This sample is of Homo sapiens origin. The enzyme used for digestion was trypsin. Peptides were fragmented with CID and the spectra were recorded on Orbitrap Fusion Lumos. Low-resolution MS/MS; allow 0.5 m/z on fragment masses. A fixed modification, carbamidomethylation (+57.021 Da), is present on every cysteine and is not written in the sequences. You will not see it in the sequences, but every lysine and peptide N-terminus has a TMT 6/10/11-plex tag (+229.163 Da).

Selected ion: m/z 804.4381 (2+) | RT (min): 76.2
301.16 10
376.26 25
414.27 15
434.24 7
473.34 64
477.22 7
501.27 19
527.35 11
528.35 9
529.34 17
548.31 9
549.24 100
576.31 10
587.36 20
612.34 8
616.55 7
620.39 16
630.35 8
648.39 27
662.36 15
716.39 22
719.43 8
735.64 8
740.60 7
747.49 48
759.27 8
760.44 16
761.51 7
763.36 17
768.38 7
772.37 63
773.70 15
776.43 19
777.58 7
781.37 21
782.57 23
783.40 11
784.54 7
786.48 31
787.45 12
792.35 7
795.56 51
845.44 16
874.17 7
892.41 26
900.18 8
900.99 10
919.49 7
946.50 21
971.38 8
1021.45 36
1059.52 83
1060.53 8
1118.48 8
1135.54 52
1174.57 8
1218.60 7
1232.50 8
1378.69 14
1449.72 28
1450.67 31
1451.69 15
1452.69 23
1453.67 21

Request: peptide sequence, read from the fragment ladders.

The precursor sits at m/z 804.4381 with charge 2+, so the neutral mass is 1606.862 Da.

y series, read from the C-terminus, starting from water plus a proton (19.018):
y1 376.26: +357.24 = K(+229.16)
y2 473.34: +97.08 = P
y3 587.36: +114.02 = N
y4 716.39: +129.03 = E
y5 845.44: +129.05 = E
y6 946.50: +101.06 = T
y7 1059.52: +113.02 = L/I
y8 1174.57: +115.05 = D
Mass difference, last y ion to MH+: 433.30 = possibly F + G, or G + M(+15.99), after taking off the terminal +229.16

b series, read from the N-terminus, beginning at a proton (1.007):
b2 434.24: +433.23 = possibly F + G, or G + M(+15.99), after taking off the terminal +229.16
b3 549.24: +115.00 = D
b4 662.36: +113.12 = L/I
b5 763.36: +101.00 = T
b6 892.41: +129.05 = E
b7 1021.45: +129.04 = E
b8 1135.54: +114.09 = N
b9 1232.50: +96.96 = P
Going from the last b ion to the whole peptide (MH+ minus water): 357.36 = K(+229.16)

So far the sequence reads {433.23}DLTEENPK, with masses in place of the unread parts. Any L could be I.

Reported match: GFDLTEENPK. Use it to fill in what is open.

433.23: [TMT6plex]-GF, 433.253 by calculation
Peptide mass: 1606.861 Da (calculated).

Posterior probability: 99%
Ion assignments:
mz,ion
376.26,y(1)
414.27,y(5)-H2O(2+)
434.24,b(2)
473.34,y(2)
549.24,b(3)
587.36,y(3)
662.36,b(4)
716.39,y(4)
763.36,b(5)
795.56,parent-H2O(2+)
845.44,y(5)
892.41,b(6)
946.50,y(6)
1021.45,b(7)
1059.52,y(7)
1060.53,y(7) iso1
1118.48,b(8)-NH3
1135.54,b(8)
1174.57,y(8)
1232.50,b(9)